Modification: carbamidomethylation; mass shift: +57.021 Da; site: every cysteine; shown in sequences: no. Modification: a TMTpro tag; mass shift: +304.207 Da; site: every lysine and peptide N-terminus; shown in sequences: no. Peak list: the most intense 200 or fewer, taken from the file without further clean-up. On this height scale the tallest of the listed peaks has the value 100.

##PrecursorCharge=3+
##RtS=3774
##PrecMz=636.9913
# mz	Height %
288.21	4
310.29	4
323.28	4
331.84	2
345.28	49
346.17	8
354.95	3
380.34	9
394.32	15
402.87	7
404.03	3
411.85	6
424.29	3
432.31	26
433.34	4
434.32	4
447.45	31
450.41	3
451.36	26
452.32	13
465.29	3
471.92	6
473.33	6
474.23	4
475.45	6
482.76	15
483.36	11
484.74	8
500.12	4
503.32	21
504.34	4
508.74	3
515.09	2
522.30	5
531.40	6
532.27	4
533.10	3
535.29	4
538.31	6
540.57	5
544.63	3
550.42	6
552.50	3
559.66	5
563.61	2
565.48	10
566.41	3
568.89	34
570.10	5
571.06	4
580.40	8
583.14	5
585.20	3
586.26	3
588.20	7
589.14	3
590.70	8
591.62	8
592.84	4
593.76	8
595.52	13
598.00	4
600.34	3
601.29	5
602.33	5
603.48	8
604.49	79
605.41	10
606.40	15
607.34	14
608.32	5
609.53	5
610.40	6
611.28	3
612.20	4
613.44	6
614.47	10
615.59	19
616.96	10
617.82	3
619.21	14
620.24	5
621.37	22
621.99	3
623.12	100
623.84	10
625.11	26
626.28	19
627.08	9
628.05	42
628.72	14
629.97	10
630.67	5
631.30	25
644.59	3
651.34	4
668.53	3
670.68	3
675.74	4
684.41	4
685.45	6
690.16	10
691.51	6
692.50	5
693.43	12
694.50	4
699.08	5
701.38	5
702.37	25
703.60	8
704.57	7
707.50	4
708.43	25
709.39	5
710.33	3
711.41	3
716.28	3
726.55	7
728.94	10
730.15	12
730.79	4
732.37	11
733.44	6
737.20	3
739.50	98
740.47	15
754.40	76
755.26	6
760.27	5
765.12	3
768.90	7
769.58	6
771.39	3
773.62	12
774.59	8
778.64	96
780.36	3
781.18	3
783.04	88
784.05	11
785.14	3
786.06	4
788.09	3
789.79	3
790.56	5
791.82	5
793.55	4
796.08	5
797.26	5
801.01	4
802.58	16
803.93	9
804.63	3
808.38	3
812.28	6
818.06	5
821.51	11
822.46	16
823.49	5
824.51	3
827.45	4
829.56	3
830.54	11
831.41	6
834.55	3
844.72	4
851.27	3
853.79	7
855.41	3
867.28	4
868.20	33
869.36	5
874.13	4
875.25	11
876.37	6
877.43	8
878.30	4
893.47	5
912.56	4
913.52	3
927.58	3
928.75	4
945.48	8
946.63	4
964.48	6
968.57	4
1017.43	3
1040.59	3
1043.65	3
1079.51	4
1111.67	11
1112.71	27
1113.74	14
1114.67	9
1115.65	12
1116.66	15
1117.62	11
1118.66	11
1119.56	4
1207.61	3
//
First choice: ETASEAADGAAQASGLR
Confidence: 90%
Runners-up: none close
Mods: only the fixed ones; Mass error: +0.6 ppm; Explained intensity: 30%; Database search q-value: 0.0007; Precursor neutral mass: 1907.952 Da
Labelled peaks:
- 288.21: y2
- 345.28: y3
- 432.31: y4
- 433.34: y4 isotope
- 447.45: b6++
- 503.32: y5
- 504.34: y5 isotope
- 568.89: b9++
- 604.49: b10++
- 606.40: b3
- 693.43: b4
- 694.50: b4 isotope
- 702.37: y7
- 739.50: b13++
- 783.04: b14++
- 802.58: b15-H2O++
- 822.46: b5
- 823.49: b5 isotope
- 830.54: y9
- 831.41: y9 isotope
- 868.20: b16++
- 893.47: b6
- 945.48: y10
- 946.63: y10 isotope
- 964.48: b7
- 1079.51: b8
- 1207.61: b10

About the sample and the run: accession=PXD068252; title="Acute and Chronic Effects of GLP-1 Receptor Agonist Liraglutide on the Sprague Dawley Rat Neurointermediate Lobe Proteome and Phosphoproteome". This sample is of Rattus norvegicus origin. Sample details: material: neurointermediate lobe of pituitary; strain: Sprague Dawley; fraction: 12. The digestion used trypsin. The peptide ions were fragmented by CID; the mass spectrometer was Orbitrap Fusion Lumos. The fragment scans are low resolution (about ±0.5 m/z).